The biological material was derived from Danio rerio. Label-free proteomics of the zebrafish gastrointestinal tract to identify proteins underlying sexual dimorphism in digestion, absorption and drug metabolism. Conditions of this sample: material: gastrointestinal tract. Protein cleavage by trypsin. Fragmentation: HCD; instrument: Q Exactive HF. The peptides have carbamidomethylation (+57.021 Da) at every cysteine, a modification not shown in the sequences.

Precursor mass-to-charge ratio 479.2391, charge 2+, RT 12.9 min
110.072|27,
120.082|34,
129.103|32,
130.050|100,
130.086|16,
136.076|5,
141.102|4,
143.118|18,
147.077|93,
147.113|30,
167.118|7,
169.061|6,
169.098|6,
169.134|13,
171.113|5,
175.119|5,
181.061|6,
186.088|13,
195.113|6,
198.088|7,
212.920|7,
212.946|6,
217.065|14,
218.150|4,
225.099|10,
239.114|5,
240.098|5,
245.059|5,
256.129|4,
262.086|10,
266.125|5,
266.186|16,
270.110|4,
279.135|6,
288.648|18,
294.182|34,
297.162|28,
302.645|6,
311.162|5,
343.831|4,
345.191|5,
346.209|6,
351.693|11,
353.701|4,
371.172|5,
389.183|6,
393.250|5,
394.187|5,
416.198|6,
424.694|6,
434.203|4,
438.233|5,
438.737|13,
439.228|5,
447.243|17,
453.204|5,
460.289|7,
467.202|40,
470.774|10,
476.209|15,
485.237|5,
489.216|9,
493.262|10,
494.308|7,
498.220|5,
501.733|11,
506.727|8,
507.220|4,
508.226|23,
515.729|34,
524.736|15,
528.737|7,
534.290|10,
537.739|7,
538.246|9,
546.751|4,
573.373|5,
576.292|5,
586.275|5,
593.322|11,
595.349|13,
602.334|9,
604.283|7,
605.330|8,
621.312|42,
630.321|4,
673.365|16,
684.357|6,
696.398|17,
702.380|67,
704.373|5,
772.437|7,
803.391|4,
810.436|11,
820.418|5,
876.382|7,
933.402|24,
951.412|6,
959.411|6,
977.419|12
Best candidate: M[+15.9949]NTTTVFK
Estimated confidence: highly likely
Not ruled out: none close
Modifications: oxidation on M1
Calculated mass: 956.4637 Da
Precursor error: -0.1 ppm
Species: Danio rerio
Observed mass: 956.464 Da
Peptide ends: one end was not made by the enzyme
Labelled peaks:
Imm-F	120.082
y1-H2O	129.103
y1-NH3	130.086
y1	147.113
b2-CH4SO	198.088
b2-NH3	245.059
b2	262.086
y2	294.182
y3	393.250
prec-CH4SO²⁺	447.243
y5	595.349
y6	696.398
y7	810.436